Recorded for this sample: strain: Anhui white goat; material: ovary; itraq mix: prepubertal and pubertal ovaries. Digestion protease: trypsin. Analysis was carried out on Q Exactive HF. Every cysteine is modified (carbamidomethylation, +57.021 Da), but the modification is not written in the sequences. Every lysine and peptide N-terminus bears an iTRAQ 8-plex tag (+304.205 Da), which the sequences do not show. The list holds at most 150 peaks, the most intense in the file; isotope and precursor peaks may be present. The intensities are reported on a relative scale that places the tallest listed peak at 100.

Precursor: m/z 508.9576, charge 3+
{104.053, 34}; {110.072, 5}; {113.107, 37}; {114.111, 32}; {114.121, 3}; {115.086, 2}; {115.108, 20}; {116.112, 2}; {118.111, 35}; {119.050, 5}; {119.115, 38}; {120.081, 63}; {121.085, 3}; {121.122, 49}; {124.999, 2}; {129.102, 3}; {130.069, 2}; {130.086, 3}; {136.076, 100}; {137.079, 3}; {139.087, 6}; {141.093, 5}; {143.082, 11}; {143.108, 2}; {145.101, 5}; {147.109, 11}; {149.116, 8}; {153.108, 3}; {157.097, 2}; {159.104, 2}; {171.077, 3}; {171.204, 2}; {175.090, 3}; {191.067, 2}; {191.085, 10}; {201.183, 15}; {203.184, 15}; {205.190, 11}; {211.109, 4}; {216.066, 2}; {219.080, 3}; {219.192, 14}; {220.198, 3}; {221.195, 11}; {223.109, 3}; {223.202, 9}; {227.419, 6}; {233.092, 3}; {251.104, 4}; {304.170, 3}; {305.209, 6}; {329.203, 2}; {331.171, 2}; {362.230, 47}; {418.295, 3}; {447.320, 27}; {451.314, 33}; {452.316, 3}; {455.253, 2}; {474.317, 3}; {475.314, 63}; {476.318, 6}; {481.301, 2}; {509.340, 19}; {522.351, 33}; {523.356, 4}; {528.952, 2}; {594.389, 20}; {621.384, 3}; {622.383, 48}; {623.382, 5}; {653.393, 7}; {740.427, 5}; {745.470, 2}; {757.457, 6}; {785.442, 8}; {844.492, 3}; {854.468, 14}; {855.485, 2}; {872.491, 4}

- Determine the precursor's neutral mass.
  Mass (neutral) 1523.851 Da, computed as (m/z − 1.00728) × 3.

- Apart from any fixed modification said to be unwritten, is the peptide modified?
  No.

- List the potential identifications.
  * GLFYSMAK	99%

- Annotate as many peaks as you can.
  * 104.053 = immonium M
* 113.107 = reporter
* 114.111 = reporter
* 114.121 = reporter
* 115.108 = reporter
* 116.112 = reporter
* 118.111 = reporter
* 119.115 = reporter
* 121.122 = reporter
* 136.076 = immonium Y
* 137.079 = immonium Y iso1
* 191.085 = internal SM-CO
* 219.080 = internal SM
* 305.209 = cleaved tag
* 362.230 = b1
* 447.320 = a2
* 451.314 = y1
* 452.316 = y1 iso1
* 475.314 = b2
* 476.318 = b2 iso1
* 522.351 = y2
* 523.356 = y2 iso1
* 594.389 = a3
* 622.383 = b3
* 623.382 = b3 iso1
* 653.393 = y3
* 740.427 = y4
* 785.442 = b4
* 854.468 = b5-H2O

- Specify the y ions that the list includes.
  y1, y2, y3 and y4.